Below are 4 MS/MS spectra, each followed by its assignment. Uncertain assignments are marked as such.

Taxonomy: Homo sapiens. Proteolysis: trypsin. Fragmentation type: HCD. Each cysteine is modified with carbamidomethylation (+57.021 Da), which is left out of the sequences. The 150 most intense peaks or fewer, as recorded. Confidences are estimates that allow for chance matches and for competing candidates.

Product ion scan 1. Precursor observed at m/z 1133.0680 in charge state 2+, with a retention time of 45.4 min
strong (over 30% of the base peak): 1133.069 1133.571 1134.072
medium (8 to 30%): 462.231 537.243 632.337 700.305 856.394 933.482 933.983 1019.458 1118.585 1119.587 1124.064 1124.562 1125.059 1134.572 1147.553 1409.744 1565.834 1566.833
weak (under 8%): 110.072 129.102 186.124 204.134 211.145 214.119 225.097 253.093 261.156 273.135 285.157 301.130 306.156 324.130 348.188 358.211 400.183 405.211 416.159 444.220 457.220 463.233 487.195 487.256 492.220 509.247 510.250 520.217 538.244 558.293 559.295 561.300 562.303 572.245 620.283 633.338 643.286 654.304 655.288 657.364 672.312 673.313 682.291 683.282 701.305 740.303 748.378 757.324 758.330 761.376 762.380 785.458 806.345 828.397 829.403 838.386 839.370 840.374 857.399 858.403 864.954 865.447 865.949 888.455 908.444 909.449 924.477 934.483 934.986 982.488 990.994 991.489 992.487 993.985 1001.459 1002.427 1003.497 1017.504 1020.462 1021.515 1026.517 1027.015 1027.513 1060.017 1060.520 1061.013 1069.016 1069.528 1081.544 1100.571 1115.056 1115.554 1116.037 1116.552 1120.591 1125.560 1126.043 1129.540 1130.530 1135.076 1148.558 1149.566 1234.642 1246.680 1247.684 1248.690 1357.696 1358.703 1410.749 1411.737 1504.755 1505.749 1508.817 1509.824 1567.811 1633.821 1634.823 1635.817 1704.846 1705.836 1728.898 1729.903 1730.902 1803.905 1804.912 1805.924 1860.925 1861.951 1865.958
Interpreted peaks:
  204.13 y(2)
  261.16 y(3)
  348.19 y(4)
  405.21 y(5)
  462.23 y(6)
  561.30 y(7)
  632.34 y(8)
  761.38 y(9)
  908.44 y(10)
  1118.59 y(12)
  1246.68 y(13)
  1409.74 y(14)
  1508.82 y(15)
  1565.83 y(16)
  1728.90 y(17)
  864.95 y(17)^2+
  1865.96 y(18)
  933.48 y(18)^2+
  990.99 y(19)^2+
  1026.52 y(20)^2+
  214.12 b(2)
  285.16 b(3)
  400.18 b(4)
  537.24 b(5)
  700.31 b(6)
  757.32 b(7)
  856.39 b(8)
  1019.46 b(9)
  1147.55 b(10)
  1357.70 b(12)
  1504.76 b(13)
  1704.85 b(15)
  1803.91 b(16)
  1860.93 b(17)
  1060.02 b(21)^2+
  129.10 y(1)-18
  444.22 y(6)-18
  1100.57 y(12)-18
  924.48 y(18)-18^2+
  982.49 y(19)-17^2+
  1017.50 y(20)-18^2+
  520.22 b(5)-17
  682.29 b(6)-18
  683.28 b(6)-17
  740.30 b(7)-17
  838.39 b(8)-18
  839.37 b(8)-17
  1002.43 b(9)-17
  1129.54 b(10)-18
  1130.53 b(10)-17
  993.99 b(19)-18^2+
  186.12 a(2)
  509.25 a(5)
  672.31 a(6)
  828.40 a(8)
  1124.06 precursor-18^2+
  1124.56 precursor-17^2+
  1133.07 precursor^2+
  211.15 internal PL
  225.10 internal DH-28
  253.09 internal DH
  273.14 internal HY-28
  301.13 internal HY
  324.13 internal ADH
  358.21 internal PLF
  416.16 internal DHY
  457.22 internal HYGV
  487.20 internal ADHY
  487.26 internal PLFE
  558.29 internal PLFEA
  657.36 internal PLFEAV
  110.07 Imm-H
  463.23 y(6) iso1
  510.25 a(5) iso1
  538.24 b(5) iso1
  559.30 internal PLFEA iso1
  562.30 y(7) iso1
  633.34 y(8) iso1
  673.31 a(6) iso1
  701.31 b(6) iso1
  758.33 b(7) iso1
  762.38 y(9) iso1
  829.40 a(8) iso1
  840.37 b(8)-17 iso1
  857.40 b(8) iso1
  858.40 b(8) iso2
  909.45 y(10) iso1
  933.98 y(18)^2+ iso1
  934.48 y(18)^2+ iso2
  934.99 y(18)^2+ iso3
  991.49 y(19)^2+ iso1
  1020.46 b(9) iso1
  1027.02 y(20)^2+ iso1
  1027.51 y(20)^2+ iso2
  1060.52 b(21)^2+ iso1
  1061.01 b(21)^2+ iso2
  1119.59 y(12) iso1
  1120.59 y(12) iso2
  1125.06 precursor-17^2+ iso1
  1125.56 precursor-17^2+ iso2
  1133.57 precursor^2+ iso1
  1134.07 precursor^2+ iso2
  1134.57 precursor^2+ iso3
  1148.56 b(10) iso1
  1149.57 b(10) iso2
  1247.68 y(13) iso1
  1248.69 y(13) iso2
  1358.70 b(12) iso1
  1410.75 y(14) iso1
  1505.75 b(13) iso1
  1509.82 y(15) iso1
  1566.83 y(16) iso1
  1705.84 b(15) iso1
  1729.90 y(17) iso1
  1730.90 y(17) iso2
  1804.91 b(16) iso1
  1805.92 b(16) iso2
Proposed peptide: NVADHYGVYKPLFEAVGGSGGK [0.99]
Explained intensity: 94%
Protein: V-type proton ATPase subunit d 2 (ATP6V0D2, Q8N8Y2)
Protein positions: 266-287
Taxon: Homo sapiens
Order not shown by the fragments: N1-V2, P11-L12

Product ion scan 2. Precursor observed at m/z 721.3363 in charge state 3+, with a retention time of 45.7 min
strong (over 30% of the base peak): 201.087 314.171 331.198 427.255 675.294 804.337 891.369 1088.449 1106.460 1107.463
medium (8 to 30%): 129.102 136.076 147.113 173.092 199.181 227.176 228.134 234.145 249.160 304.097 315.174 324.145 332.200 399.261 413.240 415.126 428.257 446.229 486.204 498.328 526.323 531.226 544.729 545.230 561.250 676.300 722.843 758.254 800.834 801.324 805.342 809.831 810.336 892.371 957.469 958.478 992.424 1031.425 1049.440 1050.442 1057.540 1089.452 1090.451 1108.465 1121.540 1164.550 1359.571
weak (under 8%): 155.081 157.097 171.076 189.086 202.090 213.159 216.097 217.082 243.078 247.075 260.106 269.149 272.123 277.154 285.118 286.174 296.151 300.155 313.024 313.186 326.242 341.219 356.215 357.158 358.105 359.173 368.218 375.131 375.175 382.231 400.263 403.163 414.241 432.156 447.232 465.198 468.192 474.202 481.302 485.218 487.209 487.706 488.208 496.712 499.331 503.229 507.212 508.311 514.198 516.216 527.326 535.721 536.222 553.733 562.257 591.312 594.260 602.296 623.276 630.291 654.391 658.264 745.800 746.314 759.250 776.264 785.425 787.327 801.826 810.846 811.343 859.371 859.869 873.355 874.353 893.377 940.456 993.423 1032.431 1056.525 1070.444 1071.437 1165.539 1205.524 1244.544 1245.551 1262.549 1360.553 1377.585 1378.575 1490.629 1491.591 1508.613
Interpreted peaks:
  147.11 y(1)
  234.15 y(2)
  331.20 y(3)
  446.23 y(4)
  561.25 y(5)
  675.29 y(6)
  804.34 y(7)
  891.37 y(8)
  992.42 y(9)
  496.71 y(9)^2+
  1049.44 y(10)
  1106.46 y(11)
  553.73 y(11)^2+
  1205.52 y(12)
  1262.55 y(13)
  1377.59 y(14)
  1508.61 y(15)
  201.09 b(2)
  314.17 b(3)
  427.26 b(4)
  526.32 b(5)
  785.43 b(7)
  957.47 b(9)
  129.10 y(1)-18
  313.19 y(3)-18
  157.10 y(3)-18^2+
  272.12 y(5)-18^2+
  658.26 y(6)-17
  873.36 y(8)-18
  487.71 y(9)-18^2+
  1031.43 y(10)-18
  516.22 y(10)-18^2+
  1088.45 y(11)-18
  544.73 y(11)-18^2+
  594.26 y(12)-18^2+
  1244.54 y(13)-18
  1359.57 y(14)-18
  1360.55 y(14)-17
  1491.59 y(15)-17
  745.80 y(15)-18^2+
  809.83 y(16)-18^2+
  859.37 y(17)-18^2+
  508.31 b(5)-18
  173.09 a(2)
  286.17 a(3)
  399.26 a(4)
  498.33 a(5)
  171.08 internal TS-18
  189.09 internal TS
  199.18 internal LL-28
  213.16 internal LV
  216.10 internal GGT
  217.08 internal SE
  227.18 internal LL
  228.13 internal VQ
  247.08 internal MD
  260.11 internal QM
  304.10 internal MDG
  326.24 internal LLV
  341.22 internal LVQ
  356.22 internal ELL
  359.17 internal VQM
  375.13 internal QMD
  403.16 internal MDGV
  432.16 internal QMDG
  474.20 internal VQMD
  202.09 b(2) iso1
  315.17 b(3) iso1
  332.20 y(3) iso1
  400.26 a(4) iso1
  428.26 b(4) iso1
  447.23 y(4) iso1
  488.21 y(9)-18^2+ iso1
  499.33 a(5) iso1
  527.33 b(5) iso1
  545.23 y(11)-18^2+ iso1
  562.26 y(5) iso1
  676.30 y(6) iso1
  805.34 y(7) iso1
  810.34 y(16)-18^2+ iso1
  859.87 y(17)-18^2+ iso1
  892.37 y(8) iso1
  893.38 y(8) iso2
  958.48 b(9) iso1
  993.42 y(9) iso1
  1032.43 y(10)-18 iso1
  1050.44 y(10) iso1
  1089.45 y(11)-18 iso1
  1090.45 y(11)-18 iso2
  1107.46 y(11) iso1
  1108.47 y(11) iso2
  1245.55 y(13)-18 iso1
Proposed peptide: AELLVQMDGVGGTSENDDPSK [0.99]
Explained intensity: 78%
Protein: Katanin p60 ATPase-containing subunit A1 (KATNA1, O75449)
Protein positions: 331-351
Taxon: Homo sapiens
Order not shown by the fragments: A1-E2

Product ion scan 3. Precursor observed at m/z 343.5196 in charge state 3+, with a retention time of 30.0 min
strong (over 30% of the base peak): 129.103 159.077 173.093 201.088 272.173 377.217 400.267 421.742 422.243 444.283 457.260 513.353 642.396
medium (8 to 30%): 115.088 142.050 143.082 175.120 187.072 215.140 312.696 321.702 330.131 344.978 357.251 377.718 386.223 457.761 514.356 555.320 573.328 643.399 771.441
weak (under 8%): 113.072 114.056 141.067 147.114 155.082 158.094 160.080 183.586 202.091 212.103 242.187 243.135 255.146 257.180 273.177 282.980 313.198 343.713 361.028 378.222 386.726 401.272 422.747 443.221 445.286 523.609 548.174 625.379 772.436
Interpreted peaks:
  175.12 y(1)
  272.17 y(2)
  400.27 y(3)
  513.35 y(4)
  257.18 y(4)^2+
  642.40 y(5)
  321.70 y(5)^2+
  771.44 y(6)
  386.22 y(6)^2+
  421.74 y(7)^2+
  457.26 y(8)^2+
  187.07 b(2)
  158.09 y(1)-17
  255.15 y(2)-17
  312.70 y(5)-18^2+
  377.22 y(6)-18^2+
  159.08 a(2)
  115.09 internal AA-28
  143.08 internal AA
  173.09 internal AE-28
  201.09 internal AE
  215.14 internal EL-28
  242.19 internal LK
  243.14 internal EL
  330.13 internal AEE
  160.08 a(2) iso1
  202.09 internal AE iso1
  273.18 y(2) iso1
  313.20 y(5)-18^2+ iso1
  377.72 y(6)-18^2+ iso1
  378.22 y(6)-18^2+ iso2
  386.73 y(6)^2+ iso1
  401.27 y(3) iso1
  422.24 y(7)^2+ iso1
  422.75 y(7)^2+ iso2
  457.76 y(8)^2+ iso1
  514.36 y(4) iso1
  643.40 y(5) iso1
Proposed peptide: N(deam)AAEELKPR [0.99]
Explained intensity: 81%
Protein: mRNA export factor RAE1 (RAE1, P78406)
Protein positions: 357-365
Taxon: Homo sapiens
Order not shown by the fragments: none

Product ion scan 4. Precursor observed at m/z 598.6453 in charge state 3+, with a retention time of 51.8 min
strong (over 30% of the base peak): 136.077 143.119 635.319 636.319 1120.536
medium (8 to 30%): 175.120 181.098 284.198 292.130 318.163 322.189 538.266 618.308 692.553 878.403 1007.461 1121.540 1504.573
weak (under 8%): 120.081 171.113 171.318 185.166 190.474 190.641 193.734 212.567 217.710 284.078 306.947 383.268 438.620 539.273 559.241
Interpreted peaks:
  175.12 y(1)
  322.19 y(2)
  538.27 y(4)
  635.32 y(5)
  318.16 y(5)^2+
  878.40 y(7)
  1007.46 y(8)
  1120.54 y(9)
  171.11 b(2)
  284.20 b(3)
  383.27 b(4)
  143.12 a(2)
  292.13 internal YQ
  120.08 Imm-F
  136.08 Imm-Y
  539.27 y(4) iso1
  636.32 y(5) iso1
  1121.54 y(9) iso1
Proposed peptide: GLIVYQLEN(deam)QPSEFR [0.70]; GLIVYQLENQ(deam)PSEFR [0.30]
The fragments leave the site open.
Protein: mRNA export factor RAE1 (RAE1, P78406)
Protein positions: 191-205
Taxon: Homo sapiens